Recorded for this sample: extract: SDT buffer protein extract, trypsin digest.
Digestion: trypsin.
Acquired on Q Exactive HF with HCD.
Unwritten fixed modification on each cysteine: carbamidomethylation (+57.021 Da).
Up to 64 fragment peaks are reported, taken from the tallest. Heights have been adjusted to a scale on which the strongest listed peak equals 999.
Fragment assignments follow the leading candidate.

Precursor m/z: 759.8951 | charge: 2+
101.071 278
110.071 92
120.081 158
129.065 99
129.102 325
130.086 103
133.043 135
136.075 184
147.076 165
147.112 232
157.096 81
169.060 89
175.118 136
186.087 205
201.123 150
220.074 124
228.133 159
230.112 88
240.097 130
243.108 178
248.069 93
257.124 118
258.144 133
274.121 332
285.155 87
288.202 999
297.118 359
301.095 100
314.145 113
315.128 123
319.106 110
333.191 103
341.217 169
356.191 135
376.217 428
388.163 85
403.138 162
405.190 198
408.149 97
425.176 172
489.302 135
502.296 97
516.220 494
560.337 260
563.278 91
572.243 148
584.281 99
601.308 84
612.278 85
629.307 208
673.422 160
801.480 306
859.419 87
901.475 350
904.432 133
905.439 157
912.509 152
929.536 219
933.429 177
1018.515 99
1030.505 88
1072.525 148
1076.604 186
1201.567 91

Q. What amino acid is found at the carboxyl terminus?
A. K = lysine.

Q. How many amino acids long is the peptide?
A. Its length is 14 residues.

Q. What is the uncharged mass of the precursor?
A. Result 1517.776 Da; calc: (m/z − 1.00728) × 2.

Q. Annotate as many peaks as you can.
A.
ion	m/z
y1	147.112
y3	376.217
y4	489.302
y5	560.337
y6	673.422
y8	801.480
y9	929.536
y10	1076.604
b3	315.128
y1-H2O	129.102
y1-NH3	130.086
y2-NH3	258.144
y9-NH3	912.509
b2-H2O	169.060
b3-H2O	297.118
b4-H2O	425.176
b5-H2O	572.243
internal QGA	257.124
internal GQQ	314.145
Imm-Q	101.071
Imm-F	120.081

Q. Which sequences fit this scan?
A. EGQQFQGAIAITQK [0.99]

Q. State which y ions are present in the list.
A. y1, y3, y4, y5, y6, y8, y9 and y10.

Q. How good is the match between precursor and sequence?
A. The computed m/z is 759.8992; the error is therefore -5.4 ppm.

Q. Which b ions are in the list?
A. b3.

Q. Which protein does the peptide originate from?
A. Nuclear transport factor 2 (LOC116304746, A0A6P8IWP2, Actinia tenebrosa), residues 40 to 53.